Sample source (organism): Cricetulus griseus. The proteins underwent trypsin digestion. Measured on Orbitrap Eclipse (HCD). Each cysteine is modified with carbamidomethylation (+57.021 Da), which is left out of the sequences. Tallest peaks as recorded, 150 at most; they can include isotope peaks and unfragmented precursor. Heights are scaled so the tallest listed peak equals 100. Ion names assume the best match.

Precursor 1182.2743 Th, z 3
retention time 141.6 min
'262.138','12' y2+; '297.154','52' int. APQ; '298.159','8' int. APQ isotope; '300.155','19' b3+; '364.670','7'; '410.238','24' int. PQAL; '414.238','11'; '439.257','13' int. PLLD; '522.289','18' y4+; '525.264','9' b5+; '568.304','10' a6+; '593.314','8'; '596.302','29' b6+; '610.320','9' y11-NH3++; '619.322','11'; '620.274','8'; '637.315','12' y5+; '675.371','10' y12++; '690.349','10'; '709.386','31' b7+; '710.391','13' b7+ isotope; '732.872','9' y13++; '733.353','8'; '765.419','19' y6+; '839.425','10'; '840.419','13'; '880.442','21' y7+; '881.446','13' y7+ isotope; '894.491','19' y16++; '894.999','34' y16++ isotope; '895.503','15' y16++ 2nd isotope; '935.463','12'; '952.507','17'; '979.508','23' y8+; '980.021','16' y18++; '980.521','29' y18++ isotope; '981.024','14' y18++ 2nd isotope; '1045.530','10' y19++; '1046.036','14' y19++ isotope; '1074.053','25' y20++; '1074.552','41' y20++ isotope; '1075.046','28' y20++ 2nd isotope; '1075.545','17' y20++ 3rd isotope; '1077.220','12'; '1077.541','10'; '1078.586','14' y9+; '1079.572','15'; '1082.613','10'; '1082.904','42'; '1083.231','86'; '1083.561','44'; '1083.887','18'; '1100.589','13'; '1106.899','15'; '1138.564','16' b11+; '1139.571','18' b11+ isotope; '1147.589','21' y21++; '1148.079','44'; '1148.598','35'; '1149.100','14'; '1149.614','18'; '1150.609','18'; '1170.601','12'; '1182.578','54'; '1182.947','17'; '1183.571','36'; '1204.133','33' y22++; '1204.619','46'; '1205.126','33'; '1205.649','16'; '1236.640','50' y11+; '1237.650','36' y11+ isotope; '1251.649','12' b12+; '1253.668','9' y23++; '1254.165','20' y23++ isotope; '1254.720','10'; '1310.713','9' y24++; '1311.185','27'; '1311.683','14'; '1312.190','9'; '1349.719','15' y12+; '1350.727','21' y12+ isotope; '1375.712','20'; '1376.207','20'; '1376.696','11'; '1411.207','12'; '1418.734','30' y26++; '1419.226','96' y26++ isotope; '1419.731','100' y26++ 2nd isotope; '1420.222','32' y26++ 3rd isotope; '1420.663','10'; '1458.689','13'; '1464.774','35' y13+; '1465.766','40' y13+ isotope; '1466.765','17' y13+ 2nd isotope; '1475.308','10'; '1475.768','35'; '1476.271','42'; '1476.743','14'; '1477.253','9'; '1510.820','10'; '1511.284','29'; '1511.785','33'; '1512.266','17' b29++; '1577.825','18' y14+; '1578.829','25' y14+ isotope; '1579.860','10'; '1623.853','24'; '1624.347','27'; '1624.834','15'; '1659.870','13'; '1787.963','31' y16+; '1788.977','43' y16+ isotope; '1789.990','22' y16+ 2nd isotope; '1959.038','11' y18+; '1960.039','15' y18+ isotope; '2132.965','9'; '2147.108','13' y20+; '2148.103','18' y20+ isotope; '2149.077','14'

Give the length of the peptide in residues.
The peptide has 33 residues.

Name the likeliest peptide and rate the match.
VEAPQALSENVLFGMGNPLLDISAVVDKDFLDK (near certain, 99%)